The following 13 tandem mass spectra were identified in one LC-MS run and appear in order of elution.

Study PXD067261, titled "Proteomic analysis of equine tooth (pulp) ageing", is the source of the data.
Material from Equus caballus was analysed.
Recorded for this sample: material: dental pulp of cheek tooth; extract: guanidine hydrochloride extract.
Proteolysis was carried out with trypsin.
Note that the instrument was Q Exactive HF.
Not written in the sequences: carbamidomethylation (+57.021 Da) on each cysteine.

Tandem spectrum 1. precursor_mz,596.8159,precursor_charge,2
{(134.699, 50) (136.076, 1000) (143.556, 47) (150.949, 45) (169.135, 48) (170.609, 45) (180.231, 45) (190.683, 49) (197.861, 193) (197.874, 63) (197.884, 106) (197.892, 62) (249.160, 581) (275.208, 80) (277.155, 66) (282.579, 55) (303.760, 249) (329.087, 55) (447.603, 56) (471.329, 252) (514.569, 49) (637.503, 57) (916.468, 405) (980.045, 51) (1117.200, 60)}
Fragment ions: 136.076 [imm Y], 249.160 [a2], 916.468 [y9], 471.329 [y4], 275.208 [y2], 277.155 [b2]
Potential peptides:
1. YLGGTDDPVKK (prob. 0.90)
Calculated mass: 1191.6136 Da

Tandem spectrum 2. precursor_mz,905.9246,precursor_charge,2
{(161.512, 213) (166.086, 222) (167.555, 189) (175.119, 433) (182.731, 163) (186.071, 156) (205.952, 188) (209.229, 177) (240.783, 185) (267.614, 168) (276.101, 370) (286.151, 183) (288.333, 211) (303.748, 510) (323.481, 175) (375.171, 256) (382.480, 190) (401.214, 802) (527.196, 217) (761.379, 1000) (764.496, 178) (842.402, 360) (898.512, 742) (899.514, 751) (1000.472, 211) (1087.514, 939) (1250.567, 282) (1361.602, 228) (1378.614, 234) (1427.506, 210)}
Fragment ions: 1087.514 [y10], 401.214 [y3], 175.119 [y1], 842.402 [y7], 1250.567 [y11], 1378.614 [y12], 1361.602 [y12-NH3], 1000.472 [y9], 286.151 [y2-H2O]
Potential peptides:
1. VSVM(+15.99)QYSGTGQQQPER (prob. 0.90)
Calculated mass: 1809.8316 Da
Species: Equus caballus

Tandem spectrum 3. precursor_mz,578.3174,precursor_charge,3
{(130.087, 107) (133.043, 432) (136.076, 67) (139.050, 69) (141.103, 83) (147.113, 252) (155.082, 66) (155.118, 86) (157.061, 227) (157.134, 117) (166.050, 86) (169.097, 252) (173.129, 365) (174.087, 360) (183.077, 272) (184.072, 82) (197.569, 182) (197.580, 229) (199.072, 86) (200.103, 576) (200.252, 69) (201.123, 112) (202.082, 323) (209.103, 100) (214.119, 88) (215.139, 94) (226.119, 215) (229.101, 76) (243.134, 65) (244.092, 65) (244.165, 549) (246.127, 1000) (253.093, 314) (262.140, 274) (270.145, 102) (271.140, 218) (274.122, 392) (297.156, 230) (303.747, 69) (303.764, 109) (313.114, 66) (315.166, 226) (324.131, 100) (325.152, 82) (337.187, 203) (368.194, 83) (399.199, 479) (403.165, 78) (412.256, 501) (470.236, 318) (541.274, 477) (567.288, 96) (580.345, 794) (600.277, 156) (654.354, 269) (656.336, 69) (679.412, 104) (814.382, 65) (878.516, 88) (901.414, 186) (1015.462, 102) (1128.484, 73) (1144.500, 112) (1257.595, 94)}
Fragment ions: 580.345 [y6], 200.103 [b2], 244.165 [y2], 412.256 [y4], 183.077 [b2-NH3], 147.113 [y1], 271.140 [b3], 337.187 [PAPA internal], 130.087 [y1-NH3], 679.412 [y7], 567.288 [b7-H2O], 878.516 [y9], 214.119 [AAA internal], 325.152 [b4-NH3], 656.336 [b8]
Potential peptides:
1. AQAAAATAAQAQVPAPAPK (prob. 0.99)
Calculated mass: 1731.9268 Da
Species: Equus caballus
Likely also present: NSLCIENSCIAAHDK, 3+, precursor 577.93. Ions: 202.082 [b2], 262.140 [y2], 315.166 [b3], 399.199 [y3], 470.236 [y4], 541.274 [y5], 654.354 [y6], 814.382 [y7], 901.414 [y8], 1015.462 [y9], 1144.500 [y10], 1257.595 [y11]

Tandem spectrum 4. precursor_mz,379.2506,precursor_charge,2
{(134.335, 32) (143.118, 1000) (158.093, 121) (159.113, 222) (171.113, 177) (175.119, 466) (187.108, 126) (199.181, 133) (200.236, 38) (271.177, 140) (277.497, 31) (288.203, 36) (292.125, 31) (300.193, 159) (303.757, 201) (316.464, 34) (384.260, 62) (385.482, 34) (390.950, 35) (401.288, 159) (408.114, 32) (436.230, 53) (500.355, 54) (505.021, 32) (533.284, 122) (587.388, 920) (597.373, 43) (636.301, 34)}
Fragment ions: 143.118 [a2], 587.388 [y5], 175.119 [y1], 159.113 [SV-CO internal], 171.113 [b2], 401.288 [y3], 300.193 [SVL internal], 271.177 [y2-NH3], 187.108 [SV internal], 158.093 [y1-NH3], 384.260 [y3-NH3], 500.355 [y4], 288.203 [y2]
Potential peptides:
1. IGSVLLR (prob. 0.90)
2. IGSVLIR (prob. 0.10)
These differ only by I and L, which have the same mass.
Calculated mass: 756.4858 Da

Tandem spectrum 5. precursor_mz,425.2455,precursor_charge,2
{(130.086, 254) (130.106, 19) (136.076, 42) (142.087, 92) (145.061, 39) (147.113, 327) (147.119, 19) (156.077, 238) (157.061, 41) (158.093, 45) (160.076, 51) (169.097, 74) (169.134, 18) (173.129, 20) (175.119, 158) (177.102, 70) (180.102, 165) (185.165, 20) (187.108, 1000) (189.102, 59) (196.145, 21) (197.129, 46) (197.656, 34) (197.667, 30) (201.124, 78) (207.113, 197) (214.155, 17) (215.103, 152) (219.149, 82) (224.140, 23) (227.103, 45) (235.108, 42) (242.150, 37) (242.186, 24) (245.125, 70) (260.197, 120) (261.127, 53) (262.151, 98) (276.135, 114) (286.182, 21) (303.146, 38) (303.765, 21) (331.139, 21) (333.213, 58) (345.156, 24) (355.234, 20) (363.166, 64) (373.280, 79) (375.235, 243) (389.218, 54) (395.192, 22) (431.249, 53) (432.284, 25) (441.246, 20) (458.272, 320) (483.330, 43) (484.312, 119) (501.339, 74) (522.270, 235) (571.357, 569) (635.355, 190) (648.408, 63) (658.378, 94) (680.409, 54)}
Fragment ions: 147.113 [y1], 130.086 [y1-NH3], 260.197 [y2], 484.312 [y4-NH3], 373.280 [y3], 501.339 [y4], 648.408 [y5], 483.330 [y4-H2O], 242.186 [y2-H2O], 331.139 [b4-H2O]
Potential peptides:
1. GGSFQLLK (prob. 0.99)
Calculated mass: 848.4756 Da
Species: Equus caballus

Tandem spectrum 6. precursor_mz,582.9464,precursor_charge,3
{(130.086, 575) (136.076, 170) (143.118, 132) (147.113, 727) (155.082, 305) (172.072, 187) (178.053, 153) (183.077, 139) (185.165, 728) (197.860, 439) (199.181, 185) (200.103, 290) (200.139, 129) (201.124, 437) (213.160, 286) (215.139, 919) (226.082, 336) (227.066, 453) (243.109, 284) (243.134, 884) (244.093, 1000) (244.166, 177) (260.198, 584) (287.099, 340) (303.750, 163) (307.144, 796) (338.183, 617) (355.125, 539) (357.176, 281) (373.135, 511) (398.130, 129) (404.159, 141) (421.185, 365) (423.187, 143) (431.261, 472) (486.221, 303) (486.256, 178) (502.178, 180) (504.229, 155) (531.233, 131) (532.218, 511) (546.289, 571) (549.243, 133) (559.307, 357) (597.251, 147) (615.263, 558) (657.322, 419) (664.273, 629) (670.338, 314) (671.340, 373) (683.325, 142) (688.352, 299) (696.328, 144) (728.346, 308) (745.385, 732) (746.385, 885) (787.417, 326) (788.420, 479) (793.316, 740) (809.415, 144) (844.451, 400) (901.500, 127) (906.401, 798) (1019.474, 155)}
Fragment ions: 215.139 [a2], 243.134 [b2], 906.401 [y7], 307.144 [y2], 793.316 [y6], 147.113 [y1], 664.273 [y5], 130.086 [y1-NH3], 615.263 [b5], 355.125 [EDQ-H2O internal], 373.135 [EDQ internal], 532.218 [y4-NH3], 421.185 [y3], 728.346 [b6], 486.221 [EDQI internal], 357.176 [DQI internal], 502.178 [EEDQ internal], 1019.474 [y8], 597.251 [b5-H2O], 404.159 [y3-NH3], 549.243 [y4], 531.233 [y4-H2O]
Potential peptides:
1. LEEDQIILEDQNCK (prob. 0.99)
Calculated mass: 1745.8142 Da
Species: Equus caballus

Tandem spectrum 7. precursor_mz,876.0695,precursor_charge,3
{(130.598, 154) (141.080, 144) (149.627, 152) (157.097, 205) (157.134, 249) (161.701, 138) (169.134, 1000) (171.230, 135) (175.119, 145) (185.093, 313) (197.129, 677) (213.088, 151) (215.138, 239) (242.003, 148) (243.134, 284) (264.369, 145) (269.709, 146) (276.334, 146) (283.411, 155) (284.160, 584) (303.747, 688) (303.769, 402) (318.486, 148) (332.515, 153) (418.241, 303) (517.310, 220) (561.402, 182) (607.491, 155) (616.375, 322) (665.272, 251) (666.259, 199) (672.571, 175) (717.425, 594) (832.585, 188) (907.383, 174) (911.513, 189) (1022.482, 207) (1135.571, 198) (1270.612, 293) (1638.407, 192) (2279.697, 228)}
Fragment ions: 717.425 [y7], 284.160 [PVS internal], 616.375 [y6], 418.241 [y4], 1270.612 [y12], 157.134 [a2], 517.310 [y5], 911.513 [y9], 175.119 [y1]
Potential peptides:
1. AIPVSPSAMEEDEDEDGHTVVATAR (prob. 0.90)
Calculated mass: 2625.1864 Da
Species: Equus caballus

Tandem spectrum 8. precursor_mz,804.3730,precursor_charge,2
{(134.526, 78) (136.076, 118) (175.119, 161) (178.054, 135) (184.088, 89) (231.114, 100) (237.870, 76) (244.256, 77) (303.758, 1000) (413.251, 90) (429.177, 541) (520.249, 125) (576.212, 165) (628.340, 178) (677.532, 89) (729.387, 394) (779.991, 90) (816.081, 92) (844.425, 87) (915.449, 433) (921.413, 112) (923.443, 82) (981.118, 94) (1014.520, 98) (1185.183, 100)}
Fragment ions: 429.177 [b4-H2O], 915.449 [y8], 729.387 [y6], 628.340 [y5], 576.212 [b5-H2O], 175.119 [y1], 1014.520 [y9], 844.425 [y7]
Potential peptides:
1. (-17.03)-QSFTM(+15.99)VADTPENLR (prob. 0.90)
Calculated mass: 1606.7297 Da
Species: Equus caballus

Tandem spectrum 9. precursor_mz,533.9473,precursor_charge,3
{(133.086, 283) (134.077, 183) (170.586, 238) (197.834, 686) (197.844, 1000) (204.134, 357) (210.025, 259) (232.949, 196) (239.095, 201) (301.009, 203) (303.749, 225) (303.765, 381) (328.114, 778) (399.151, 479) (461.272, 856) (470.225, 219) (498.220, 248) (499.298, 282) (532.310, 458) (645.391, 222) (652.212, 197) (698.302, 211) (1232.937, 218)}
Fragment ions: 461.272 [y5], 328.114 [PDD internal], 399.151 [PDDA internal], 532.310 [y6], 204.134 [y2], 498.220 [PDDAV internal], 645.391 [y7], 470.225 [b5]
Potential peptides:
1. GTVPDDAVEALAGSLGK (prob. 0.90)
Calculated mass: 1598.8152 Da
Species: Equus caballus

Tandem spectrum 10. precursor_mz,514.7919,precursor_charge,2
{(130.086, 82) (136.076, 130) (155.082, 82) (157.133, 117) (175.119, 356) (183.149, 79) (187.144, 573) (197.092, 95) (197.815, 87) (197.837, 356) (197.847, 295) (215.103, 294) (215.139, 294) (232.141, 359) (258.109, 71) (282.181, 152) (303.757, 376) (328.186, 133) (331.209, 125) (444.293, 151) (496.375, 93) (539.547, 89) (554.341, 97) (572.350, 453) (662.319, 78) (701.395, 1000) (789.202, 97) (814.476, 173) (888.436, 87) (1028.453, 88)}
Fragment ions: 701.395 [y6], 187.144 [TI-CO internal], 572.350 [y5], 232.141 [y2], 175.119 [y1], 215.103 [b2], 215.139 [TI internal], 814.476 [y7], 444.293 [y4], 328.186 [b3], 331.209 [y3], 197.092 [b2-H2O], 258.109 [EQ internal]
Potential peptides:
1. (+42.01)-ATIEQLVGR (prob. 0.99)
Calculated mass: 1027.5662 Da
Species: Equus caballus

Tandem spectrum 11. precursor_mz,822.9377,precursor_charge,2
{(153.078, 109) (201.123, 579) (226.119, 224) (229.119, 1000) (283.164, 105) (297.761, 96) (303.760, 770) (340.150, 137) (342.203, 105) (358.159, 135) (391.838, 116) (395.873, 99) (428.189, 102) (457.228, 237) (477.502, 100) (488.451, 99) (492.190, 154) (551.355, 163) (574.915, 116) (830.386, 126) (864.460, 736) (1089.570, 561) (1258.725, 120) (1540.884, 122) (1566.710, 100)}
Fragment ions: 229.119 [b2], 864.460 [y7], 201.123 [a2], 1089.570 [y9], 457.228 [b4], 226.119 [PQ internal], 492.190 [PCSF internal], 340.150 [ELD-H2O internal], 358.159 [ELD internal], 342.203 [b3]
Potential peptides:
1. VELDVPQPCSFILK (prob. 0.90)
Calculated mass: 1643.8593 Da
Species: Equus caballus

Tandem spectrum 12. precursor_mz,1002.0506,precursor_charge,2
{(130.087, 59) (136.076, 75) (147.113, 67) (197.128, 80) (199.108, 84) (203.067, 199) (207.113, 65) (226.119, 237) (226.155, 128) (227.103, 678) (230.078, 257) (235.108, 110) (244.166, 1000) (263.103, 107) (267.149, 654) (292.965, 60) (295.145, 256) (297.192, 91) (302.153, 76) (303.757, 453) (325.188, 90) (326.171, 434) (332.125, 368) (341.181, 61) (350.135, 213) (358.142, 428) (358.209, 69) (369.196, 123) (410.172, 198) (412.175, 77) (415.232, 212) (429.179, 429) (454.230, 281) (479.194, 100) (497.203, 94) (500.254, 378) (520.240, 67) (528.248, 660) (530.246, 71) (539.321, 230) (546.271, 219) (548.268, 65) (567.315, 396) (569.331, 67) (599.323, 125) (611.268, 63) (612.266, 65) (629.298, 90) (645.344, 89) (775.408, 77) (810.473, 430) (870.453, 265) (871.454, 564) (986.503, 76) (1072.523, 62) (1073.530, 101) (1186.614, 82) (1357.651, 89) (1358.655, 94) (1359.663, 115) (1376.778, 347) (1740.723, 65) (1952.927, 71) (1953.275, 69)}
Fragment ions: 244.166 [y2], 528.248 [b5], 326.171 [b3], 810.473 [y7], 429.179 [PEMA internal], 358.142 [PEM internal], 567.315 [PEVQL internal], 500.254 [a5], 332.125 [EMA internal], 1376.778 [y12], 454.230 [PEVQ internal], 226.155 [y2-H2O], 197.128 [b2], 302.153 [MAV internal], 147.113 [y1], 130.087 [y1-NH3]
Potential peptides:
1. VPEMAVPEVQLPEVQLPK (prob. 0.90)
Calculated mass: 2002.0809 Da
Species: Equus caballus
Likely also present: FFDSFGDLSNPGAVMGNPK, 2+, precursor 1000.46. Ions: 295.145 [b2], 358.209 [y3], 410.172 [b3], 415.232 [y4], 497.203 [b4], 546.271 [y5], 870.453 [y9]

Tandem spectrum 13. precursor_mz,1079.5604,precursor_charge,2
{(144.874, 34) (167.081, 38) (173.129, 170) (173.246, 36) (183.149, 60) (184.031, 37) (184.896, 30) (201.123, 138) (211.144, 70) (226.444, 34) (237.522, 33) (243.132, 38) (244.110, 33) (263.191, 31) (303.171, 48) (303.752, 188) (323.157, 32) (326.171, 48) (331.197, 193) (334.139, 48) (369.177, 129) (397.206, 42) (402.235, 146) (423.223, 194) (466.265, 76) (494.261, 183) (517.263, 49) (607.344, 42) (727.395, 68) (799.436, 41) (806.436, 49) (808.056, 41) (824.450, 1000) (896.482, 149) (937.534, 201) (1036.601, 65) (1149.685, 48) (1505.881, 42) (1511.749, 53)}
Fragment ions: 824.450 [y8], 937.534 [y9], 423.223 [PPLD internal], 331.197 [y3], 494.261 [PPLDA internal], 173.129 [a2], 402.235 [y4], 201.123 [b2], 369.177 [b4-H2O], 211.144 [LP internal], 727.395 [y7], 1036.601 [y10], 183.149 [LP-CO internal], 517.263 [y5], 806.436 [y8-H2O], 1149.685 [y11], 326.171 [PLD internal], 334.139 [EGF internal], 397.206 [PLDA internal], 243.132 [LE internal]
Potential peptides:
1. SLEGFLDCSLVLPPLDAPSK (prob. 0.99)
Calculated mass: 2157.1028 Da
Species: Equus caballus